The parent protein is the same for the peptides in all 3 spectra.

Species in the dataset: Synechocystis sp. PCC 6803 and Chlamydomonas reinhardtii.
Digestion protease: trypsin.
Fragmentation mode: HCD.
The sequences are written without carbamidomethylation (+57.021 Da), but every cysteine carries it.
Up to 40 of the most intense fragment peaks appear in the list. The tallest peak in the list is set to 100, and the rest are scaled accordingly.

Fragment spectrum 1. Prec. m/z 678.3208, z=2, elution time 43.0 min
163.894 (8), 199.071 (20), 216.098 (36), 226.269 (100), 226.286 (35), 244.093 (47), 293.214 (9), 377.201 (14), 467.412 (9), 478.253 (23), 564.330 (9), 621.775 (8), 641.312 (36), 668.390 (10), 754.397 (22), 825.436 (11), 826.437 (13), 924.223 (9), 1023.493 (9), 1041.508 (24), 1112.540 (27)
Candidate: NEADTAIYTTEK - 0.99
Peaks accounted for: 216.098 (a2+) | 244.093 (b2+) | 377.201 (y3+) | 478.253 (y4+) | 641.312 (y5+) | 754.397 (y6+) | 825.436 (y7+) | 1023.493 (y9-H2O+) | 1041.508 (y9+) | 1112.540 (y10+)

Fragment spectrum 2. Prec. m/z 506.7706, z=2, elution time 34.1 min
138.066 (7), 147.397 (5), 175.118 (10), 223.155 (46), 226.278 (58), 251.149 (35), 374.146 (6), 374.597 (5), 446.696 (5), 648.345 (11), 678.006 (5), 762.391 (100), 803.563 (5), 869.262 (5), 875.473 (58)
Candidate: HLNMQLTR - 0.99
Peaks accounted for: 175.118 (y1+) | 223.155 (a2+) | 251.149 (b2+) | 374.146 (NMQ internal) | 648.345 (y5+) | 762.391 (y6+) | 875.473 (y7+)

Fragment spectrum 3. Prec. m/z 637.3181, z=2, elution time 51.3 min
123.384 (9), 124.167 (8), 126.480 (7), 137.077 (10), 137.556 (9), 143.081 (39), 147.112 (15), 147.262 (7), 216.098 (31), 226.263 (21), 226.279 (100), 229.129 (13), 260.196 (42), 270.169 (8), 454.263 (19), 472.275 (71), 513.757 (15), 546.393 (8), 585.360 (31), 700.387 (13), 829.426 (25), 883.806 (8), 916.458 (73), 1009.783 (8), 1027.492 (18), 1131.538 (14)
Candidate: AASQSEDLPDLK - 0.99
Peaks accounted for: 143.081 (b2+) | 147.112 (y1+) | 216.098 (SQ internal) | 260.196 (y2+) | 454.263 (y4-H2O+) | 472.275 (y4+) | 513.757 (y9-H2O++) | 585.360 (y5+) | 700.387 (y6+) | 829.426 (y7+) | 916.458 (y8+) | 1027.492 (y9-NH3+)

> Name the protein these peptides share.
Uncharacterized protein (CHLRE_09g393200v5, A0A2K3DDD4, Chlamydomonas reinhardtii).

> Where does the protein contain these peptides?
HLNMQLTR (327-334), NEADTAIYTTEK (569-580), AASQSEDLPDLK (606-617).

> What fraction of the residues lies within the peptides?
32 of 663 residues, which is 5%.